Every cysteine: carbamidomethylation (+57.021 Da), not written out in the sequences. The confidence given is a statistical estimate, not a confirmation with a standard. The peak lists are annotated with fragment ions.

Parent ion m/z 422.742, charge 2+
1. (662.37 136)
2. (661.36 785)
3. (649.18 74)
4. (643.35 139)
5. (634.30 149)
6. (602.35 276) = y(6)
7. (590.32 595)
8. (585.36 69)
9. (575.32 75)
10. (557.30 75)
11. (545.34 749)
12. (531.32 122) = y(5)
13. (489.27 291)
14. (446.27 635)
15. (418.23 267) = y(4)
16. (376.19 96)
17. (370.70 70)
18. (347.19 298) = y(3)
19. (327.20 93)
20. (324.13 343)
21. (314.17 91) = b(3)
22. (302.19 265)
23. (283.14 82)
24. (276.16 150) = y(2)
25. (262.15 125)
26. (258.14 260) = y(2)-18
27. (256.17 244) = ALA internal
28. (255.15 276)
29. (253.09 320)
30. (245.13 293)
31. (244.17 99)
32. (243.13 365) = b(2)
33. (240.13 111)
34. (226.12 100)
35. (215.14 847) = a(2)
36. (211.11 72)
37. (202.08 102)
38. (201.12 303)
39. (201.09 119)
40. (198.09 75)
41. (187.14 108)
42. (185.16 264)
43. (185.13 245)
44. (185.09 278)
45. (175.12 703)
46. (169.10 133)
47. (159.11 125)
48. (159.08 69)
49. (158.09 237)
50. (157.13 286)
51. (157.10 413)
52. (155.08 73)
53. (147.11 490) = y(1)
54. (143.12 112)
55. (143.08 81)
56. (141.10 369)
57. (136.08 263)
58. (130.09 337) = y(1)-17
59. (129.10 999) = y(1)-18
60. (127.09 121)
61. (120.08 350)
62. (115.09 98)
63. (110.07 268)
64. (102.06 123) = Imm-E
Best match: LEALAAEK
Reliability: 99%
Lower-ranked matches: none
Elemental formula: C37H65N9O13 | Calculated mass: 843.4702 Da | Matched intensity: 30% | Bond coverage: 6 of 7 | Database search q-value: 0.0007 | Precursor neutral mass: 843.469 Da | Order taken from the database: L1-E2

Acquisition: The sample was taken from Phaeodactylum tricornutum. Experimental condition: strain: Pt1 CCMP2561; material: cells; time: 7 days. Protease for the digest: trypsin. Acquisition: HCD on Q Exactive HF.